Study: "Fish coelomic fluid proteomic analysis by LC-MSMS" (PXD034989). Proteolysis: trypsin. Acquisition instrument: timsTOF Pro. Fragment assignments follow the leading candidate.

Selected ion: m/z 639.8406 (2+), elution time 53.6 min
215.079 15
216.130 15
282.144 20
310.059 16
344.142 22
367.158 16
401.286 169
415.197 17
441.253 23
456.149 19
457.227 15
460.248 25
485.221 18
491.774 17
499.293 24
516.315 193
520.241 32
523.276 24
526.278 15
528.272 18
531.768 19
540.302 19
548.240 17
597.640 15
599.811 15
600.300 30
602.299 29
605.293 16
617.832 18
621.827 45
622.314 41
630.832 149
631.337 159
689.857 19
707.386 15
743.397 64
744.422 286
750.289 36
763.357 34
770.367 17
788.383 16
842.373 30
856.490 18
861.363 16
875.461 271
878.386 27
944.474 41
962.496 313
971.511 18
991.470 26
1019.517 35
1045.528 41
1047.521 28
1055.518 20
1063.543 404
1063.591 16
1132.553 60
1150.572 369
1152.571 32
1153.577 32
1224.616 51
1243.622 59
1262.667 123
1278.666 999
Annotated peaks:
* 1278.666 = precursor
* 1063.543 = y9
* 1150.572 = y10
* 962.496 = y8
* 744.422 = y6
* 875.461 = y7
* 516.315 = y4
* 401.286 = y3
* 631.337 = y5
* 630.832 = precursor-H2O²⁺
* 1132.553 = y10-H2O
* 944.474 = y8-H2O
* 1045.528 = y9-H2O
* 763.357 = b7
* 878.386 = b8
* 991.470 = b9
* 499.293 = y4-NH3
* 523.276 = y9-H2O²⁺
* 344.142 = int(LDD)
* 861.363 = b8-NH3
* 457.227 = int(LDDI)
* 216.130 = b2
Leading candidate: KSTSMLDDILR
Probability correct: 0.99
Mods: none; Molecular formula: C53H95N15O19S; Theoretical neutral mass: 1277.6649 Da; Precursor error: +1.3 ppm; Share of listed intensity explained: 76%; Neutral mass: 1277.667 Da; Order taken from the database: L10-R11